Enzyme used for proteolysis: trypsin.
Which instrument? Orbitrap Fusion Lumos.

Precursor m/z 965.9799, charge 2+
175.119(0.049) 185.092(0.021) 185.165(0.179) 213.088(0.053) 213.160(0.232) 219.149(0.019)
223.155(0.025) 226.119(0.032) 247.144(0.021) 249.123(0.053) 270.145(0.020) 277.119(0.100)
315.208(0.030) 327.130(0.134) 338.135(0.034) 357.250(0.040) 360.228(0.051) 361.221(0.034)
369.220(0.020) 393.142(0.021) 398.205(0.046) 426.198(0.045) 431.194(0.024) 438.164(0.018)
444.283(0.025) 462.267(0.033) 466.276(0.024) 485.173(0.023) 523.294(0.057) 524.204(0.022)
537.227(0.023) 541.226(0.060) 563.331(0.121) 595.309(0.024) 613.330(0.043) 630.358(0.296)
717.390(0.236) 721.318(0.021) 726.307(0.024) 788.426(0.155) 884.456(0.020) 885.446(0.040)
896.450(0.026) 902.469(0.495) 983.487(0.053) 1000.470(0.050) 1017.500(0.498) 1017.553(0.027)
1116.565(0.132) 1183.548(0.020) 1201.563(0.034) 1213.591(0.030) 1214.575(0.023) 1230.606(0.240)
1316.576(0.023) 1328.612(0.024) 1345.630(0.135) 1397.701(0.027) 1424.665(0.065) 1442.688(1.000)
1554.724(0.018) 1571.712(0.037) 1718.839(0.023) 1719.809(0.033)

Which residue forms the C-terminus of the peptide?
R (arginine).

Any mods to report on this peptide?
Negative.

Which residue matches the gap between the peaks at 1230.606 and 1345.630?
They sit 115.024 apart, and that matches aspartate (D) (residue mass 115.027).

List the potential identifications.
LVFEPDNVDNASPATVSR
Assignment confidence: 99%

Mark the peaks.
175.119 = y1 | 185.092 = internal SP | 185.165 = a2 | 213.088 = internal PD | 213.160 = b2 | 219.149 = internal VF-CO | 247.144 = internal VF | 249.123 = internal FE-CO | 270.145 = internal PAT | 277.119 = internal FE | 327.130 = internal PDN | 360.228 = b3 | 361.221 = y3 | 426.198 = internal PDNV | 462.267 = y4 | 541.226 = internal PDNVD | 613.330 = y6-NH3 | 630.358 = y6 | 717.390 = y7 | 788.426 = y8 | 884.456 = y9-H2O | 885.446 = y9-NH3 | 896.450 = b8-H2O | 902.469 = y9 | 1000.470 = y10-NH3 | 1017.500 = y10 | 1116.565 = y11 | 1213.591 = y12-NH3 | 1214.575 = b11 | 1230.606 = y12 | 1328.612 = y13-NH3 | 1345.630 = y13 | 1424.665 = y14-H2O | 1442.688 = y14

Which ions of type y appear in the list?
y1, y3, y4, y6, y7, y8, y9, y10, y11, y12, y13 and y14.

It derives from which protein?
AAA+ ATPase domain-containing protein (g.40553, A0A1B6F8M3, Cuerna arida), residues 2260 to 2277; the same sequence is also encoded elsewhere (other genes: 1).

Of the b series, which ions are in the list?
b2, b3 and b11.